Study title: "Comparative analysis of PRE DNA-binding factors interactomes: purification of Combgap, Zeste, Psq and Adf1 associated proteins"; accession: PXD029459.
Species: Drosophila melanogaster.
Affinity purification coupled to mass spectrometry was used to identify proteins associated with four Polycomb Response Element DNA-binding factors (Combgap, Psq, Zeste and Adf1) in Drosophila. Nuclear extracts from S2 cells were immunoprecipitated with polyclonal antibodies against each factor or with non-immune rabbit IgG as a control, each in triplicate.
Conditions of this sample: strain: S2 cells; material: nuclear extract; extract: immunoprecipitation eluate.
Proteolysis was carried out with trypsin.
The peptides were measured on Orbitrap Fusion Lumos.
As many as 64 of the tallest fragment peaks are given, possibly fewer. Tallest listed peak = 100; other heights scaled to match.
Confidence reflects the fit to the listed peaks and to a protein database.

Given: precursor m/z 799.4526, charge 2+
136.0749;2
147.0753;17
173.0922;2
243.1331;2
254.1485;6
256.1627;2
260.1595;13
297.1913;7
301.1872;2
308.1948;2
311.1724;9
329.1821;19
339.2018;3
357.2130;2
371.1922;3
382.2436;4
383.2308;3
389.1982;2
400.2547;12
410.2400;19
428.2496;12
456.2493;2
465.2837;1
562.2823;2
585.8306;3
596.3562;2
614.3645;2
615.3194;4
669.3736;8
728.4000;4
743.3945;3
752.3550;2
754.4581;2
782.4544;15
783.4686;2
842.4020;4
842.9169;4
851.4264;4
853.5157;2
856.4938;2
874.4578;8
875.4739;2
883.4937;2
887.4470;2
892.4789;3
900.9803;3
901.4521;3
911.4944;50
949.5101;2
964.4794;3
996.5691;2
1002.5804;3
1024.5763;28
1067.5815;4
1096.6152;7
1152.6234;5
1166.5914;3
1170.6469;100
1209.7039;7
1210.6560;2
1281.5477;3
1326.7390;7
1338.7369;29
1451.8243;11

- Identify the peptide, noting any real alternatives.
  ATVGVPAKPAGFIEIQ
Reliability: near certain, 99%

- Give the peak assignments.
  147.0753	y1
173.0922	b2
243.1331	y2-NH3
254.1485	b3-H2O
256.1627	internal VGV
260.1595	y2
297.1913	internal PAK
301.1872	a4
311.1724	b4-H2O
329.1821	b4
357.2130	internal TVGV
371.1922	y3-H2O
389.1982	y3
400.2547	a5
410.2400	b5-H2O
428.2496	b5
465.2837	internal PAKPA
585.8306	y11²⁺
596.3562	b13-H2O²⁺
874.4578	y8
1096.6152	b12
1152.6234	y11-H2O
1170.6469	y11
1209.7039	b13
1326.7390	y13
1338.7369	b14
1451.8243	b15

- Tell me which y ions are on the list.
  y1, y2, y3, y8, y11 and y13.

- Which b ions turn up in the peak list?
  b2, b4, b5, b12, b13, b14 and b15.